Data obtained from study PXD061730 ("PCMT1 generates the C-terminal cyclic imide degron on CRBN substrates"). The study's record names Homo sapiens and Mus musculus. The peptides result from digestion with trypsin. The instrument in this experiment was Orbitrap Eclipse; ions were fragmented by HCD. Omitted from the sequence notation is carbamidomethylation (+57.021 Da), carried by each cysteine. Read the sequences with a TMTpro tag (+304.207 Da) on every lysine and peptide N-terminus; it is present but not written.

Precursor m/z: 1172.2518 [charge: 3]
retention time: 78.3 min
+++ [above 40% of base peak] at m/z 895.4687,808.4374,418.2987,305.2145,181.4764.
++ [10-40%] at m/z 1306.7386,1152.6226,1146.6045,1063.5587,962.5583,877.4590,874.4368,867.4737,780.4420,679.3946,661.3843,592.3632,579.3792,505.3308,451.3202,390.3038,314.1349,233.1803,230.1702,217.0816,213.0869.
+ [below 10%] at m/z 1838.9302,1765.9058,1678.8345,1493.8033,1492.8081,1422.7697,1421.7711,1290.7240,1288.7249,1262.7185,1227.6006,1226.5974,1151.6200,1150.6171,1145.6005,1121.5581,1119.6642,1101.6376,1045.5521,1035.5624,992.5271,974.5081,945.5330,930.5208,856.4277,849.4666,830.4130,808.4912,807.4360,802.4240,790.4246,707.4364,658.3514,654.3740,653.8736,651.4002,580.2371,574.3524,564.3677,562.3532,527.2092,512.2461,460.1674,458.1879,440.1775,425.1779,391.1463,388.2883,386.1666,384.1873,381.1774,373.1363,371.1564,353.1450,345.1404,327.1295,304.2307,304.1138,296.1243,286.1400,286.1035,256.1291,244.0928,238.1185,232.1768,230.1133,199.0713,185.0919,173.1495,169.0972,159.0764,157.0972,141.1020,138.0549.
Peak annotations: y1 451.3202, y2 579.3792, y3 707.4364, y4 808.4912, y6 962.5583, y9 1306.7386, y9++ 653.8736, y10 1421.7711, y11 1492.8081, y14 1765.9058, y22++ 1226.5974, b1 418.2987, b2 505.3308, b3 592.3632, b4 679.3946, b5 808.4374, b6 895.4687, b7 992.5271, b8 1063.5587, y2-NH3 562.3532, y6-NH3 945.5330, y7-NH3 1101.6376, y9-H2O 1288.7249, y12-H2O++ 802.4240, b3-H2O 574.3524, b4-H2O 661.3843, b5-H2O 790.4246, b6-H2O 877.4590, b7-H2O 974.5081, b8-H2O 1045.5521, a1 390.3038, a3 564.3677, a4 651.4002, a5 780.4420, a6 867.4737, a8 1035.5624, int(PA-CO) 141.1020, int(SP-CO) 157.0972, int(TG) 159.0764, int(PA) 169.0972, int(SP) 185.0919, int(SE-H2O) 199.0713, int(PD) 213.0869, int(SE) 217.0816, int(TQ) 230.1133, int(SPA-H2O) 238.1185, int(SPA) 256.1291, int(SSE-H2O) 286.1035, int(ESP-H2O) 296.1243, int(SSE) 304.1138, int(ESP) 314.1349, int(ASGE) 345.1404, int(PDTG) 371.1564, int(GEAD) 373.1363, int(PAPD) 381.1774, int(PGTQ) 384.1873, int(SSSE) 391.1463, int(PDTGS) 458.1879, int(PGTQQ) 512.2461, tag ion 305.2145, y9++ M+1 654.3740, y10 M+1 1422.7697, y11 M+1 1493.8033
Potential peptides:
* LSSSESPAPDTGSSAASGEADTSRPGTQQK [near certain, 99%]
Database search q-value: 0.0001; Measured neutral mass: 3513.734 Da; Stretches of unproven order: P9-A16, S17-E19, T22-R24, P25-G26